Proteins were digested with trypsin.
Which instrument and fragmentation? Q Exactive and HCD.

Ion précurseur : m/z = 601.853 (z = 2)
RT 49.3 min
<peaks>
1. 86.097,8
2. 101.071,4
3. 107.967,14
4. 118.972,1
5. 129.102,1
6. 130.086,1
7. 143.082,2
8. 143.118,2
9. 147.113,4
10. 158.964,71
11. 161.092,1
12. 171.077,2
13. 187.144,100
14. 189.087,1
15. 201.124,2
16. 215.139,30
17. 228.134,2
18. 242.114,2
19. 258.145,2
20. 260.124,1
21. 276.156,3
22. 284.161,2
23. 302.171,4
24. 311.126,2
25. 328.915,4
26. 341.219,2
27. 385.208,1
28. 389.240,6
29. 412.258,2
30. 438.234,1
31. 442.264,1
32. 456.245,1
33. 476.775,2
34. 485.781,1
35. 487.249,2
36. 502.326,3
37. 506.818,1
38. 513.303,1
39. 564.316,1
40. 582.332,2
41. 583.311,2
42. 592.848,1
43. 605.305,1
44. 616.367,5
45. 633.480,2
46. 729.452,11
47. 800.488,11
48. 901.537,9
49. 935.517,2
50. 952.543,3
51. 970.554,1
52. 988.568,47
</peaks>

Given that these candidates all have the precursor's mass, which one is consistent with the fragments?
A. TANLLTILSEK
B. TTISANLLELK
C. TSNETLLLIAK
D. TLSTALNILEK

D

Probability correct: 0.99
Annotation: 147.113 [y1], 276.156 [y2], 389.240 [y3], 502.326 [y4], 616.367 [y5], 729.452 [y6], 800.488 [y7], 901.537 [y8], 988.568 [y9], 215.139 [b2], 302.171 [b3], 129.102 [y1-H2O], 130.086 [y1-NH3], 258.145 [y2-H2O], 442.264 [y8-H2O 2+], 970.554 [y9-H2O], 485.781 [y9-H2O 2+], 284.161 [b3-H2O], 385.208 [b4-H2O], 456.245 [b5-H2O], 187.144 [a2], 592.848 [precursor-H2O 2+], 161.092 [int ST-CO], 171.077 [int ST-H2O], 189.087 [int ST], 201.124 [int LS], 228.134 [int LN], 242.114 [int STA-H2O], 260.124 [int STA], 341.219 [int LNI], 412.258 [int ALNI], 86.097 [Imm-L/I]